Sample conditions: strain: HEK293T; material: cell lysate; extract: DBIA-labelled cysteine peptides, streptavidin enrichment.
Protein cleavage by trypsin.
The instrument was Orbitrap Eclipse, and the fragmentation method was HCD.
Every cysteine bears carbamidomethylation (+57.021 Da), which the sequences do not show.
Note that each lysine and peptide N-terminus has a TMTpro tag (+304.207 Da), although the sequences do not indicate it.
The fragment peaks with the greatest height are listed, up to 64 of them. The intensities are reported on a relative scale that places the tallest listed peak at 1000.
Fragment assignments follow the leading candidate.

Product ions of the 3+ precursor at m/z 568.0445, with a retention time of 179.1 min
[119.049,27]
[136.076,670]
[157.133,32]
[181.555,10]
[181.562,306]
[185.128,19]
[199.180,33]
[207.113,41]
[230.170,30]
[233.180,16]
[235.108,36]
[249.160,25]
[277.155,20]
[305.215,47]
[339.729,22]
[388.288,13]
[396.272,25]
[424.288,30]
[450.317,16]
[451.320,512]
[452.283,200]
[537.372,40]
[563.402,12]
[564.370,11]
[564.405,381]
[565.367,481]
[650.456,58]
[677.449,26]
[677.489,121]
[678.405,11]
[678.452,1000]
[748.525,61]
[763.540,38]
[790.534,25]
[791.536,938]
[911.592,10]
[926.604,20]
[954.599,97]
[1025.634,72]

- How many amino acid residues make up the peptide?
  Peptide length = 9 residues.

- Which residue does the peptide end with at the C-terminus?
  The residue is lysine (K).

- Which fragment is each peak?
  451.320 = y1; 564.405 = y2; 677.489 = y3; 748.525 = y4; 911.592 = y5; 452.283 = b1; 565.367 = b2; 678.452 = b3; 791.536 = b4; 954.599 = b5; 1025.634 = b6; 424.288 = a1; 537.372 = a2; 650.456 = a3; 763.540 = a4; 926.604 = a5; 157.133 = internal AL-CO; 185.128 = internal AL; 207.113 = internal YA-CO; 235.108 = internal YA; 249.160 = internal LY-CO; 277.155 = internal LY; 136.076 = imm. Y; 305.215 = intact tag

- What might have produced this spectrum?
  FLLLYALLK
Conf.: 99%

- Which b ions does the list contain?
  b1, b2, b3, b4, b5 and b6.

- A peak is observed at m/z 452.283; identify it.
  The peak at m/z 452.283 is the ion b1, which here means the first residue (F), charge 1+.

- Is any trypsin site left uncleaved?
  Count: 0.